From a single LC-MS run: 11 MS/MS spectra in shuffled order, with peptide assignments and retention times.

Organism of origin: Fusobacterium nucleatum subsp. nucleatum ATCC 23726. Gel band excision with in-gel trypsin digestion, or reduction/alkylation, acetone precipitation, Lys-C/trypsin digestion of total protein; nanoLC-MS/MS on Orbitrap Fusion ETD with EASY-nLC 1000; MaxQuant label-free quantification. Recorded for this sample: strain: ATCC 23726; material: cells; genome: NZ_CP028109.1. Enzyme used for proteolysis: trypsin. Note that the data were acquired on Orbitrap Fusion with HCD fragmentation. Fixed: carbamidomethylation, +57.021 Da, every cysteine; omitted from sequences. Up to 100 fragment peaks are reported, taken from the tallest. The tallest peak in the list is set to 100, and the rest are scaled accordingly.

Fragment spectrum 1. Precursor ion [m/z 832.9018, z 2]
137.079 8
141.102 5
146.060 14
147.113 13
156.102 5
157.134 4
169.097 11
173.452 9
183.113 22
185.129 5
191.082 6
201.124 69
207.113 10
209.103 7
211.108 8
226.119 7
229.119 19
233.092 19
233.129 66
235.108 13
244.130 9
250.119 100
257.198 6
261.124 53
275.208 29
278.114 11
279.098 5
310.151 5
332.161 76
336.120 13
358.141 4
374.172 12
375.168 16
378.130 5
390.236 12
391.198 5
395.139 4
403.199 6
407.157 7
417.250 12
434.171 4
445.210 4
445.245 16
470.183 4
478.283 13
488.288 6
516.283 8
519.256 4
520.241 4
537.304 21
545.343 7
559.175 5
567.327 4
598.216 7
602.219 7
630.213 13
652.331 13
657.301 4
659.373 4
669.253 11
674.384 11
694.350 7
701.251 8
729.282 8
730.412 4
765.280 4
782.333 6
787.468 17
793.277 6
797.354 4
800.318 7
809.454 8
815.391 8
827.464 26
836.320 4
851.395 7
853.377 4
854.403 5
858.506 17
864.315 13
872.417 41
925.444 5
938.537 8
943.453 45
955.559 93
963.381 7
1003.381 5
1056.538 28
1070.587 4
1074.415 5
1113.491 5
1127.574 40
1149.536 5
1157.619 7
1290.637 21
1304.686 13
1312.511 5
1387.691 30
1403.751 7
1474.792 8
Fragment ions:
m/z 147.113: y1 +K
m/z 275.208: y2 +K
m/z 390.236: y3 +D
m/z 537.304: y4 +F
m/z 652.331: y5 +D
m/z 815.391: y6 +Y
m/z 872.417: y7 +G
m/z 943.453: y8 +A
m/z 1056.538: y9 +L
m/z 1127.574: y10 +A
m/z 1290.637: y11 +Y
m/z 1387.691: y12 +P
m/z 694.350: y12(2+)
m/z 278.114: b2 +NY
m/z 375.168: b3 +P
m/z 257.198: y2-H2O
m/z 854.403: y7-H2O
m/z 925.444: y8-H2O
m/z 358.141: b3-NH3
m/z 250.119: a2
m/z 332.161: internal PYA
m/z 336.120: internal GYD
m/z 378.130: internal DFD
m/z 391.198: internal FDK
m/z 407.157: internal AGYD
m/z 445.245: internal PYAL
m/z 516.283: internal PYALA
Plausible peptides:
1) NYPYALAGYDFDKK (very high, 99%)
Probably mixed in: EVYACCTHAVFSDPAIERLEK, charge 3, m/z 832.40; its peaks: b2 229.119, y4 545.343, y5 674.384, y6 787.468, y7 858.506, y8 955.559, y9 1070.587, y10 1157.619, y11 1304.686, y12 1403.751, y13 1474.792
RT: 81.7 min

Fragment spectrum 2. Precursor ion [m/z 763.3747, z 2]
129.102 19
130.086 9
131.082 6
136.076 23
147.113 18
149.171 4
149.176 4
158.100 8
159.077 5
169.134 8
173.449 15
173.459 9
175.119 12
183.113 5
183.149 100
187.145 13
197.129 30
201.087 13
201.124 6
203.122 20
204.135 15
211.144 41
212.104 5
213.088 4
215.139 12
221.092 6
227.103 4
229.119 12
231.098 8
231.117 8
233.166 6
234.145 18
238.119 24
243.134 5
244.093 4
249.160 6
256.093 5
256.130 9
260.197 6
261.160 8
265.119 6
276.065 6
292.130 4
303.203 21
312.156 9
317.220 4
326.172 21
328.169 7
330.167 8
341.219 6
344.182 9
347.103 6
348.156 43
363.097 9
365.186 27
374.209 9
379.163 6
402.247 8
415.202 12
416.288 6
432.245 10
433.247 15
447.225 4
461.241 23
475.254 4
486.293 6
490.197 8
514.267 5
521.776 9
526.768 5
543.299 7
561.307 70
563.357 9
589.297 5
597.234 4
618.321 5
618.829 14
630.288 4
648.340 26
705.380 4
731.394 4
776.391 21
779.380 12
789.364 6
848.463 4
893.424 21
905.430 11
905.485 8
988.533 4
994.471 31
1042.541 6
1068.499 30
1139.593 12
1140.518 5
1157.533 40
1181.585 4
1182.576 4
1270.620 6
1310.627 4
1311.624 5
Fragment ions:
m/z 147.113: y1 +K
m/z 234.145: y2 +S
m/z 365.186: y3 +M
m/z 561.307: y5 +PV
m/z 648.340: y6 +S
m/z 779.380: y7 +M
m/z 893.424: y8 +N
m/z 994.471: y9 +T
m/z 1157.533: y10 +Y
m/z 1270.620: y11 +I
m/z 159.077: b2 +GT
m/z 256.130: b3 +P
m/z 129.102: y1-H2O
m/z 130.086: y1-NH3
m/z 348.156: y3-NH3
m/z 447.225: y4-NH3
m/z 543.299: y5-H2O
m/z 1140.518: y10-NH3
m/z 238.119: b3-H2O
m/z 514.267: b5-H2O
m/z 131.082: a2
m/z 328.169: internal PVM
m/z 374.209: internal PIY
m/z 379.163: internal YTN
m/z 415.202: internal MSPV
m/z 475.254: internal TPIY
m/z 589.297: internal PIYTN
m/z 136.076: immonium Y
Plausible peptides:
1) GTPIYTNMSPVMSK (very high, 99%)
Probably mixed in: ITEIYEGTSEVQR, charge 2, m/z 762.88; its peaks: y1 175.119, b2 215.139, b3 344.182, y3 402.247, y5 618.321, y7 776.391, y8 905.430, y9 1068.499, y10 1181.585, y11 1310.627
RT: 73.9 min

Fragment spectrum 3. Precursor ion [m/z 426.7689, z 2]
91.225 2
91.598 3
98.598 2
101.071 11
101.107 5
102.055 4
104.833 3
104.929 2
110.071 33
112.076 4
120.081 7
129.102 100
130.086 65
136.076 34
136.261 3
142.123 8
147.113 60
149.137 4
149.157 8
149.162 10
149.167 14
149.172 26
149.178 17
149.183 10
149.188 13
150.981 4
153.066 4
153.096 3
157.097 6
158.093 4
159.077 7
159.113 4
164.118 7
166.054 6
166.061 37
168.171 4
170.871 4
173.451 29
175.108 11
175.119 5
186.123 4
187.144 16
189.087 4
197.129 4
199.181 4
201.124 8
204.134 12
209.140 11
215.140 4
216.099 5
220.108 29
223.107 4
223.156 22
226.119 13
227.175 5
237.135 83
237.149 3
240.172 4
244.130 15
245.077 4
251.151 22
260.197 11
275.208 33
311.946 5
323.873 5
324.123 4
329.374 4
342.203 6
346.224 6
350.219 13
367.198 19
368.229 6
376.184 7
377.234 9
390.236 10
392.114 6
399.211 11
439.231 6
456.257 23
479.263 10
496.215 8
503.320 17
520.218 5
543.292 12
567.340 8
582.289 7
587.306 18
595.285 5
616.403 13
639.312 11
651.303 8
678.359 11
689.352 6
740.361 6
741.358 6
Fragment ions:
m/z 147.113: y1 +K
m/z 275.208: y2 +K
m/z 390.236: y3 +D
m/z 503.320: y4 +L
m/z 616.403: y5 +I
m/z 377.234: y6(2+) +H
m/z 237.135: b2 +VH
m/z 350.219: b3 +I
m/z 129.102: y1-H2O
m/z 130.086: y1-NH3
m/z 368.229: y6-H2O(2+)
m/z 209.140: a2
m/z 342.203: internal ILD
m/z 479.263: internal HILD
m/z 101.107: immonium K
m/z 110.071: immonium H
Plausible peptides:
1) VHILDKK (very high, 99%)
RT: 28.6 min

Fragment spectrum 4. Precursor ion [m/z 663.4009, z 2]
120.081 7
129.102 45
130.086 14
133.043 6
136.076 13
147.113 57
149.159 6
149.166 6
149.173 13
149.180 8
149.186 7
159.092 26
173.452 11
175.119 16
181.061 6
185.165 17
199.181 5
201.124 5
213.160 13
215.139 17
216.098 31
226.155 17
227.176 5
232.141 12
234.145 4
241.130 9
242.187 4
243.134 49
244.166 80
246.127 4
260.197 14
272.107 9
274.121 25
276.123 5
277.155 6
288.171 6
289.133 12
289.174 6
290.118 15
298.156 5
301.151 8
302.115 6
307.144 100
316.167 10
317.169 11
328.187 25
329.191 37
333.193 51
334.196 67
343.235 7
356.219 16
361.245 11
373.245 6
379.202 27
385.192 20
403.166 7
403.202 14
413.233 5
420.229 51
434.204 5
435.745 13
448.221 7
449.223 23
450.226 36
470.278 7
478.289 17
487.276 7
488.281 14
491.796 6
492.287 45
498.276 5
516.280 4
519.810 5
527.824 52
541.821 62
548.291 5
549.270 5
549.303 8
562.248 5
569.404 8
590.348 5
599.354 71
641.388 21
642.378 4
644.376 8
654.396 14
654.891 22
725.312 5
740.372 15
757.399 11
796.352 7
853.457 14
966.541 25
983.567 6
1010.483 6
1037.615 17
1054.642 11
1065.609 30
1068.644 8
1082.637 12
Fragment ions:
m/z 147.113: y1 +K
m/z 244.166: y2 +P
m/z 343.235: y3 +V
m/z 569.404: y5 +IL
m/z 1068.644: y9
m/z 757.399: b6
m/z 379.202: b6(2+)
m/z 435.745: b7(2+) +I
m/z 983.567: b8 +L
m/z 492.287: b8(2+)
m/z 1082.637: b9 +V
m/z 541.821: b9(2+)
m/z 590.348: b10(2+) +P
m/z 129.102: y1-H2O
m/z 130.086: y1-NH3
m/z 226.155: y2-H2O
m/z 241.130: b2-NH3
m/z 740.372: b6-NH3
m/z 853.457: b7-NH3
m/z 966.541: b8-NH3
m/z 1065.609: b9-NH3
m/z 1054.642: a9
m/z 654.396: p-H2O(2+)
m/z 654.891: p-NH3(2+)
Plausible peptides:
1) TREVRDILVPK (very high, 99%)
RT: 54.4 min

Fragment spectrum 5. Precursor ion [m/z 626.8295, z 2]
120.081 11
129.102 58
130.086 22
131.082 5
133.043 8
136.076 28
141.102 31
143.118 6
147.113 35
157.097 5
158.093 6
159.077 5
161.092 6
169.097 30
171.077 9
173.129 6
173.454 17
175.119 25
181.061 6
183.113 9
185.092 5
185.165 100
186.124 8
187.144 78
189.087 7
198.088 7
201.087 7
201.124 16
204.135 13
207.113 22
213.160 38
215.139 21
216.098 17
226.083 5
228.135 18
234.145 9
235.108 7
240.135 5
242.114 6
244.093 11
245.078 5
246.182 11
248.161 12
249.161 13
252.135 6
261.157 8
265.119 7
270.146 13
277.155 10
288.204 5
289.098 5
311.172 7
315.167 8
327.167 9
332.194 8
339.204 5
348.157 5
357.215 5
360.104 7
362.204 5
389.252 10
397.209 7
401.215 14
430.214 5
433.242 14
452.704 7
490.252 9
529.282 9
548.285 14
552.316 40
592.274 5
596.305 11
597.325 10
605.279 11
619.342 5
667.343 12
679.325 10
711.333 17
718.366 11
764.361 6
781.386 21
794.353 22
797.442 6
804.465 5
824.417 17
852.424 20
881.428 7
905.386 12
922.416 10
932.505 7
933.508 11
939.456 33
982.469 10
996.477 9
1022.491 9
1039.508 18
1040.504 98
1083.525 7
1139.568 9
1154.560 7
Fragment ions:
m/z 175.119: y1 +R
m/z 288.204: y2 +I
m/z 389.252: y3 +T
m/z 552.316: y4 +Y
m/z 667.343: y5 +D
m/z 781.386: y6 +N
m/z 852.424: y7 +A
m/z 939.456: y8 +S
m/z 1040.504: y9 +T
m/z 1139.568: y10 +V
m/z 213.160: b2 +IV
m/z 158.093: y1-NH3
m/z 764.361: y6-NH3
m/z 1022.491: y9-H2O
m/z 185.165: a2
m/z 136.076: immonium Y
Plausible peptides:
1) IVTSANDYTIR (very high, 99%)
RT: 58.2 min

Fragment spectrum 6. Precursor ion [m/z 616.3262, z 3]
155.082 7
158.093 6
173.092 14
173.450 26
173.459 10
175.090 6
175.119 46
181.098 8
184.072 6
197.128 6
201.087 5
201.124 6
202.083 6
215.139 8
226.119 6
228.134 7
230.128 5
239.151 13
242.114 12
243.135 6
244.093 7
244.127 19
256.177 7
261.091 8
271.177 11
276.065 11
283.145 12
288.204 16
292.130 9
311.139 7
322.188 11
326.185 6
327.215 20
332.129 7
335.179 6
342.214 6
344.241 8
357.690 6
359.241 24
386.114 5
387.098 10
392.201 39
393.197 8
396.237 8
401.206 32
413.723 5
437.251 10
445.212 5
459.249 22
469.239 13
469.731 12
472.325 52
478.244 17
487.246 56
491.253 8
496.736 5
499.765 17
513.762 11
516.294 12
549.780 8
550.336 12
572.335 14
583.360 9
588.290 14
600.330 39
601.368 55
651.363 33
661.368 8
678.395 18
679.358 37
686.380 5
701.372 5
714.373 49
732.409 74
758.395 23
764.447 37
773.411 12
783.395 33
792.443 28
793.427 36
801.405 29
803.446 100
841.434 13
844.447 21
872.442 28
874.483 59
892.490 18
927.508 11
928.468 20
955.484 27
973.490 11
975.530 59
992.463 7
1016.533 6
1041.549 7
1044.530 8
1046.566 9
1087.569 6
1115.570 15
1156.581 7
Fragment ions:
m/z 175.119: y1 +R
m/z 288.204: y2 +L
m/z 359.241: y3 +A
m/z 472.325: y4 +L
m/z 601.368: y5 +E
m/z 732.409: y6 +M
m/z 803.446: y7 +A
m/z 874.483: y8 +A
m/z 975.530: y9 +T
m/z 1046.566: y10 +A
m/z 327.215: b3 +RAV
m/z 487.246: b4 +C
m/z 244.127: b4(2+)
m/z 600.330: b5 +L
m/z 714.373: b6 +N
m/z 357.690: b6(2+)
m/z 801.405: b7 +S
m/z 401.206: b7(2+)
m/z 872.442: b8 +A
m/z 973.490: b9 +T
m/z 1044.530: b10 +A
m/z 1115.570: b11 +A
m/z 158.093: y1-NH3
m/z 271.177: y2-NH3
m/z 342.214: y3-NH3
m/z 583.360: y5-H2O
m/z 469.239: b4-H2O
m/z 783.395: b7-H2O
m/z 392.201: b7-H2O(2+)
m/z 955.484: b9-H2O
m/z 478.244: b9-H2O(2+)
m/z 513.762: b10-H2O(2+)
m/z 572.335: a5
m/z 686.380: a6
m/z 773.411: a7
m/z 844.447: a8
m/z 1016.533: a10
m/z 1087.569: a11
m/z 155.082: internal AT-H2O
m/z 173.092: internal AT
m/z 184.072: internal NS-H2O
m/z 202.083: internal NS
m/z 215.139: internal EL-CO
m/z 228.134: internal LN
m/z 243.135: internal EL
m/z 261.091: internal ME
m/z 332.129: internal AME
m/z 445.212: internal AMEL
Plausible peptides:
1) RAVCLNSATAAMELALR (very high, 99%)
Probably mixed in: VRPYYIYQCDLSM[Oxidation]GLEHFR, charge 4, m/z 616.54; its peaks: b2 256.177, y2 322.188, y3 459.249, b4 516.294, y4 588.290, b5 679.358, y5 701.372, y6 758.395, b6 792.443, y8 992.463
RT: 96.5 min

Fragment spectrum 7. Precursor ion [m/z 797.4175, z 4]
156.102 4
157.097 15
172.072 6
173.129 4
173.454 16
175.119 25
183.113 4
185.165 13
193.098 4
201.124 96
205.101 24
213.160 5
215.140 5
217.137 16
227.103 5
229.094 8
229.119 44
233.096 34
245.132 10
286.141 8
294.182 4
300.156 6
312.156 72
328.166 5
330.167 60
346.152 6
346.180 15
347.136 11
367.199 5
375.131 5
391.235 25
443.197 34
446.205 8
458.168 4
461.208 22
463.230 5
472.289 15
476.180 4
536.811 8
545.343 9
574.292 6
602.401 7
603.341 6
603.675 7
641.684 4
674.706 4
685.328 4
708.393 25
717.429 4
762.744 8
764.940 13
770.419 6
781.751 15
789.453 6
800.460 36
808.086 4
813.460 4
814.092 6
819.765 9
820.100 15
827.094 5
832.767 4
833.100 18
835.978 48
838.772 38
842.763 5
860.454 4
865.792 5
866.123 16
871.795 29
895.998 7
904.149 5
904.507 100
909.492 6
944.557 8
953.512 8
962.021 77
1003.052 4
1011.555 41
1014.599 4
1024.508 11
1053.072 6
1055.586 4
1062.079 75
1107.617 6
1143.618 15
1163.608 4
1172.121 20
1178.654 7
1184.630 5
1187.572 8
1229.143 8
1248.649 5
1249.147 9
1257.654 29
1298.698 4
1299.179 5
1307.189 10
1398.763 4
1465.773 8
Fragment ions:
m/z 175.119: y1 +R
m/z 545.343: y5
m/z 472.289: y8(2+) +LRE
m/z 536.811: y9(2+) +E
m/z 708.393: y12(2+) +TLE
m/z 764.940: y13(2+) +I
m/z 800.460: y14(2+) +A
m/z 835.978: y15(2+) +A
m/z 904.507: y16(2+) +H
m/z 603.341: y16(3+)
m/z 962.021: y17(2+) +D
m/z 641.684: y17(3+)
m/z 1011.555: y18(2+) +V
m/z 674.706: y18(3+)
m/z 1062.079: y19(2+) +T
m/z 1143.618: y20(2+) +Y
m/z 762.744: y20(3+)
m/z 1172.121: y21(2+) +G
m/z 781.751: y21(3+)
m/z 1229.143: y22(2+) +N
m/z 819.765: y22(3+)
m/z 1257.654: y23(2+) +G
m/z 838.772: y23(3+)
m/z 1307.189: y24(2+) +V
m/z 871.795: y24(3+)
m/z 909.492: y25(3+) +I
m/z 229.119: b2 +DI
m/z 330.167: b3 +T
m/z 461.208: b4 +M
m/z 574.292: b5 +I
m/z 813.460: y7-NH3
m/z 1055.586: y9-NH3
m/z 1184.630: y10-NH3
m/z 1398.763: y12-NH3
m/z 895.998: y16-NH3(2+)
m/z 953.512: y17-NH3(2+)
m/z 1053.072: y19-H2O(2+)
m/z 1163.608: y21-NH3(2+)
m/z 1249.147: y23-NH3(2+)
m/z 312.156: b3-H2O
m/z 443.197: b4-H2O
m/z 201.124: a2
m/z 157.097: internal VG
m/z 172.072: internal GN
m/z 185.165: internal IV-CO
m/z 205.101: internal TM-CO
m/z 213.160: internal IV
m/z 215.140: internal IT
m/z 217.137: internal MI-CO
m/z 229.094: internal GNG
m/z 233.096: internal TM
m/z 245.132: internal MI
m/z 346.180: internal ITM
m/z 603.675: y16(3+) M+1
m/z 820.100: y22(3+) M+1
Plausible peptides:
1) DITMIVGNGYTVDHAAITLEELRESAVLR (very high, 99%)
RT: 125.6 min

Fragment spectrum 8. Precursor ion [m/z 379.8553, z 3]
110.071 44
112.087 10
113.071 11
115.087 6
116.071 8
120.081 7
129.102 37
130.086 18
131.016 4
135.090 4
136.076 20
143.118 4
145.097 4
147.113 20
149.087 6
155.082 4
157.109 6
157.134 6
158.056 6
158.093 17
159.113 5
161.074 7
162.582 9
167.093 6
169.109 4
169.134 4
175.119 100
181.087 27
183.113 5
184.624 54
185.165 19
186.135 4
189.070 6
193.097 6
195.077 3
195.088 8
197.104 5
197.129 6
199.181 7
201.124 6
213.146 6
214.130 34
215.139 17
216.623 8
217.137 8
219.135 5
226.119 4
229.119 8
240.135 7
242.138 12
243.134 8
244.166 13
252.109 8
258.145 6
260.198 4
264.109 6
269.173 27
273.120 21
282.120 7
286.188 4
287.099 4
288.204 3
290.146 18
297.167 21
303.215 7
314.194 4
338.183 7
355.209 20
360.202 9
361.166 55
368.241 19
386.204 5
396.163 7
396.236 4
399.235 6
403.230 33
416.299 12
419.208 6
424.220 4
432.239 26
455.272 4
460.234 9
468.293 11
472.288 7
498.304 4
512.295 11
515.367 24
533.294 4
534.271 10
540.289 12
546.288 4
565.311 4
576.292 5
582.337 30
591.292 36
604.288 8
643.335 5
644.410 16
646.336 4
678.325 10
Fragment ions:
m/z 175.119: y1 +R
m/z 290.146: y2 +D
m/z 403.230: y3 +I
m/z 534.271: y4 +M
m/z 591.292: y5 +G
m/z 678.325: y6 +S
m/z 214.130: b2 +RG
m/z 361.166: b3 +M[Oxidation]
m/z 181.087: b3(2+)
m/z 460.234: b4 +V
m/z 604.288: b6 +SG
m/z 157.109: y1-H2O
m/z 158.093: y1-NH3
m/z 273.120: y2-NH3
m/z 386.204: y3-NH3
m/z 197.104: b2-NH3
m/z 297.167: b3-CH4SO
m/z 396.236: b4-CH4SO
m/z 540.289: b6-CH4SO
m/z 186.135: a2
m/z 432.239: a4
m/z 576.292: a6
m/z 112.087: immonium R-NH3
Plausible peptides:
1) RGM[Oxidation]VSGMIDR (very high, 99%)
RT: 40.9 min

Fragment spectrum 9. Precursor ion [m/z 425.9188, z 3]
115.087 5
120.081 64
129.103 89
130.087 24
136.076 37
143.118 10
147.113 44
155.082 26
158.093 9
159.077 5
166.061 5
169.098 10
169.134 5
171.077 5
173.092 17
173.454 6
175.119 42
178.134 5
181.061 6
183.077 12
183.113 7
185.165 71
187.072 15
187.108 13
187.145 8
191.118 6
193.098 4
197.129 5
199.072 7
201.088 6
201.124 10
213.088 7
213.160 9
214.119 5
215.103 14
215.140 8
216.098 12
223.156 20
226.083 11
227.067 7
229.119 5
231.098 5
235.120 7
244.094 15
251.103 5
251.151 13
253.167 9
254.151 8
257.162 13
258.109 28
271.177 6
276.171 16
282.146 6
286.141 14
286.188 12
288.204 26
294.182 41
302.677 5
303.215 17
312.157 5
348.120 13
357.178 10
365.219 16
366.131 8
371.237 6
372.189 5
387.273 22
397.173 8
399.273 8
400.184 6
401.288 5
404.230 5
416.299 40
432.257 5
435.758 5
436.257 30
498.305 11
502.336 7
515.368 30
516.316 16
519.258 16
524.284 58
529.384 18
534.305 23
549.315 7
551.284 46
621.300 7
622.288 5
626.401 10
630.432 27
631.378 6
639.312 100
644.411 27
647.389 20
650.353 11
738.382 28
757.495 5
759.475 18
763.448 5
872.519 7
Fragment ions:
m/z 147.113: y1 +K
m/z 303.215: y2 +R
m/z 416.299: y3 +I
m/z 515.368: y4 +V
m/z 644.411: y5 +E
m/z 757.495: y6 +I
m/z 872.519: y7 +D
m/z 276.171: b2 +FK
m/z 404.230: b3 +Q
m/z 519.258: b4 +D
m/z 129.103: y1-H2O
m/z 130.087: y1-NH3
m/z 286.188: y2-NH3
m/z 399.273: y3-NH3
m/z 626.401: y5-H2O
m/z 372.189: b6-H2O(2+)
m/z 357.178: internal QDI
m/z 498.305: internal EVIR
m/z 120.081: immonium F
Plausible peptides:
1) FKQDIEVIRK (very high, 99%)
RT: 49.6 min

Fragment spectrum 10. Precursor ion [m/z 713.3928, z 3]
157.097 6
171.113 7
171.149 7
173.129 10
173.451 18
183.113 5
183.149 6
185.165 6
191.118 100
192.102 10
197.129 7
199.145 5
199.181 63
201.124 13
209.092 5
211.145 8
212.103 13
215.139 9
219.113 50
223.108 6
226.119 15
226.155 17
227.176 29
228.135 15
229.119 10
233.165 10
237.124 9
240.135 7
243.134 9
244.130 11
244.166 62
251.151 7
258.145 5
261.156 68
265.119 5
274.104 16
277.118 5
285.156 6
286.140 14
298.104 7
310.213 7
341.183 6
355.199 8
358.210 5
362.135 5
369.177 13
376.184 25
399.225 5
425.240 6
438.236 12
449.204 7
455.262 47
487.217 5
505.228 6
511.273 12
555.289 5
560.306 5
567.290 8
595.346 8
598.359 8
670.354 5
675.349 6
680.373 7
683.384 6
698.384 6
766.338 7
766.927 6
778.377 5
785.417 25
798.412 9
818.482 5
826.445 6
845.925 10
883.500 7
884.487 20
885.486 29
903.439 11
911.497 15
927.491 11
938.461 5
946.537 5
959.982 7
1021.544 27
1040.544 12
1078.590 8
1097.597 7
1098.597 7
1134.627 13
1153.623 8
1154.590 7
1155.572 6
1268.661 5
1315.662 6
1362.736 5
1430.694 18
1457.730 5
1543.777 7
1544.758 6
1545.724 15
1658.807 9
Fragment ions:
m/z 244.166: y2 +PK
m/z 358.210: y3 +N
m/z 455.262: y4 +P
m/z 228.135: y4(2+)
m/z 698.384: y7 +SGV
m/z 785.417: y8 +S
m/z 884.487: y9 +V
m/z 1021.544: y10 +H
m/z 511.273: y10(2+)
m/z 1134.627: y11 +L
m/z 1362.736: y13 +DI
m/z 766.927: y15(2+) +GL
m/z 227.176: b2 +IL
m/z 226.155: y2-H2O
m/z 341.183: y3-NH3
m/z 438.236: y4-NH3
m/z 680.373: y7-H2O
m/z 425.240: b4-H2O
m/z 199.181: a2
m/z 226.119: internal SGV-H2O
m/z 244.130: internal SGV
m/z 286.140: internal GLD
m/z 399.225: internal GLDI
m/z 449.204: internal YGLD
Plausible peptides:
1) ILESYGLDILHVSSGVPNPK (high, 90%)
RT: 102.0 min

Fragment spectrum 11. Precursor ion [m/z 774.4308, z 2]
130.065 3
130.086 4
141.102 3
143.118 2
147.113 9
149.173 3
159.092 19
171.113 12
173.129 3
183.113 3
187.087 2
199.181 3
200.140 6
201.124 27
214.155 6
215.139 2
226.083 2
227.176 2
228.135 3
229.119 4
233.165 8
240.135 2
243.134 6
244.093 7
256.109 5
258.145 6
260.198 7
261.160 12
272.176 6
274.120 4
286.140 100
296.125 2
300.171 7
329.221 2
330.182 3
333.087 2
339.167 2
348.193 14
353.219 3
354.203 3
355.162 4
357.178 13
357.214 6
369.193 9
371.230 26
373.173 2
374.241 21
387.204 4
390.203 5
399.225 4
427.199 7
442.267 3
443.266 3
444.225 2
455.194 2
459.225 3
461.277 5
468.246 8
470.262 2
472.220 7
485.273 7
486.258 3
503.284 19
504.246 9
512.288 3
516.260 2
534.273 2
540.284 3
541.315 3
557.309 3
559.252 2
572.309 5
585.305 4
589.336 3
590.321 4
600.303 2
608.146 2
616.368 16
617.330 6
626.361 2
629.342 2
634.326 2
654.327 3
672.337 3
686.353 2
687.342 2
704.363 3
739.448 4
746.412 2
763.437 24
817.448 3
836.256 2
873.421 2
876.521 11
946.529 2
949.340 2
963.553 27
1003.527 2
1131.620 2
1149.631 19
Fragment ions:
m/z 147.113: y1 +K
m/z 260.198: y2 +I
m/z 374.241: y3 +N
m/z 503.284: y4 +E
m/z 616.368: y5 +L
m/z 763.437: y6 +F
m/z 876.521: y7 +I
m/z 963.553: y8 +S
m/z 1149.631: y9 +W
m/z 171.113: b2 +LG
m/z 286.140: b3 +D
m/z 399.225: b4 +I
m/z 585.305: b5 +W
m/z 672.337: b6 +S
m/z 130.086: y1-NH3
m/z 357.214: y3-NH3
m/z 485.273: y4-H2O
m/z 486.258: y4-NH3
m/z 746.412: y6-NH3
m/z 946.529: y8-NH3
m/z 1131.620: y9-H2O
m/z 654.327: b6-H2O
m/z 143.118: a2
m/z 258.145: a3
m/z 371.230: a4
m/z 557.309: a5
m/z 173.129: internal SI-CO
m/z 183.113: internal SI-H2O
m/z 200.140: internal NI-CO
m/z 201.124: internal SI
m/z 215.139: internal LE-CO
m/z 226.083: internal EN-H2O
m/z 228.135: internal NI
m/z 229.119: internal DI
m/z 233.165: internal IF-CO
m/z 243.134: internal LE
m/z 244.093: internal EN
m/z 256.109: internal WS-H2O
m/z 261.160: internal IF
m/z 272.176: internal IW-CO
m/z 274.120: internal WS
m/z 300.171: internal IW
m/z 330.182: internal SIF-H2O
m/z 339.167: internal LEN-H2O
m/z 348.193: internal SIF
m/z 357.178: internal LEN
m/z 369.193: internal IWS-H2O
m/z 387.204: internal IWS
m/z 390.203: internal FLE
m/z 461.277: internal SIFL
m/z 470.262: internal LENI
m/z 472.220: internal GDIW
m/z 504.246: internal FLEN
m/z 534.273: internal WSIF
m/z 159.092: immonium W
Plausible peptides:
1) LGDIWSIFLENIK (very high, 99%)
RT: 132.6 min